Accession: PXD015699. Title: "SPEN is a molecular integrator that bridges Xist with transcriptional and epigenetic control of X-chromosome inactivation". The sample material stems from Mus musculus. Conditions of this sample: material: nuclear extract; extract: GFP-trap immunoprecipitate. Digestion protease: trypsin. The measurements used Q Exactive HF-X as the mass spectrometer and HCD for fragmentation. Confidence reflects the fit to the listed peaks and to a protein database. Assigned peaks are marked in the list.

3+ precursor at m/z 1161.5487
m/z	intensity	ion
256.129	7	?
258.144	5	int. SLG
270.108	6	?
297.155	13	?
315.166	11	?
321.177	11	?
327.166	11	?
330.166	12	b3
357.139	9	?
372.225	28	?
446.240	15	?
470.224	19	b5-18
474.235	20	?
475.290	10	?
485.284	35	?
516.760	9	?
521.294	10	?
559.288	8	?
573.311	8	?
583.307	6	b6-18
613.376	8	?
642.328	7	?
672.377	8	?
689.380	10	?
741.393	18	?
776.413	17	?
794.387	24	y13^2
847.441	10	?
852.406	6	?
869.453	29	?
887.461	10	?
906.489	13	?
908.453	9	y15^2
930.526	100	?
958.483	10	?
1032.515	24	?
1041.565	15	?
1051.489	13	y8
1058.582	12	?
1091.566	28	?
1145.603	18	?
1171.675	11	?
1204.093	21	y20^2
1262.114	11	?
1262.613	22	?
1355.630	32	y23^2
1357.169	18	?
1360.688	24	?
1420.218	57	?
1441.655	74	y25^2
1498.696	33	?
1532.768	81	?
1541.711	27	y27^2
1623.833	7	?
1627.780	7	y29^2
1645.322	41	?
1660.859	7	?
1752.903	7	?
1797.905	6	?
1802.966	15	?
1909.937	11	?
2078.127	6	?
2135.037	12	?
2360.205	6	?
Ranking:
1. IDTASLGDSTDSYIEVLDGSRVHPETYEWAR | very likely
Calculated mass: 3481.6274 Da | Explained intensity: 21% | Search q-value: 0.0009 | Protein match: Transcription elongation factor SPT6 (Supt6h, Q62383) | Taxon: Mus musculus | Neutral mass: 3481.624 Da